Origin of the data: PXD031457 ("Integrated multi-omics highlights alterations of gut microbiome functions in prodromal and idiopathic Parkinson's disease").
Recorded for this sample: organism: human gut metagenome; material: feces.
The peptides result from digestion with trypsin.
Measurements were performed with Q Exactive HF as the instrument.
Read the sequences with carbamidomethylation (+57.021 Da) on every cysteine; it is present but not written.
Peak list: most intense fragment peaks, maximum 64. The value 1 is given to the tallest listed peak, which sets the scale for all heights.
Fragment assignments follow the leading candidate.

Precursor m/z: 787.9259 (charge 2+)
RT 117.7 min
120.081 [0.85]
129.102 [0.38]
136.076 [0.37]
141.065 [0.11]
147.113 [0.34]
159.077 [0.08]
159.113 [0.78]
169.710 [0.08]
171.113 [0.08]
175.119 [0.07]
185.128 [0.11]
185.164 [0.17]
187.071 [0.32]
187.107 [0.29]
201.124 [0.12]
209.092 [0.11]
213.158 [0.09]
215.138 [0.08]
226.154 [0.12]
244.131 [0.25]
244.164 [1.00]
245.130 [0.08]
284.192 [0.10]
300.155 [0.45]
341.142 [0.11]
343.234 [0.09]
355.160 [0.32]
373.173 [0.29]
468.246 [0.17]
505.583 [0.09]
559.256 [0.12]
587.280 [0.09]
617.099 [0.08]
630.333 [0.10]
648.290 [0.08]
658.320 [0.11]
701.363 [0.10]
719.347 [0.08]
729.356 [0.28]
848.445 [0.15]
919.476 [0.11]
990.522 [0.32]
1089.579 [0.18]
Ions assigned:
244.164 y2
120.081 F immonium
159.113 a2
300.155 internal-GEL
129.102 y1-H2O
147.113 y1
187.071 internal-GE
990.522 y10
355.160 b4-H2O
373.173 b4
187.107 b2
244.131 b3
1089.579 y11
468.246 b5-H2O
185.164 internal-LV-CO
848.445 y8
226.154 y2-H2O
201.124 internal-TV
919.476 y9
284.192 internal-LVA
701.363 y7
630.333 y6
213.158 internal-LV
343.234 y3
171.113 internal-VA
159.077 internal-GE-CO
Putative IDs:
  SVGELVAAFADATVPK | 0.99
PTMs: none; Elemental formula: C71H115N17O23; Share of listed intensity explained: 78%; Bond coverage: 12 of 15; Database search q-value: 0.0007; Order taken from the database: S1-V2, D11-T13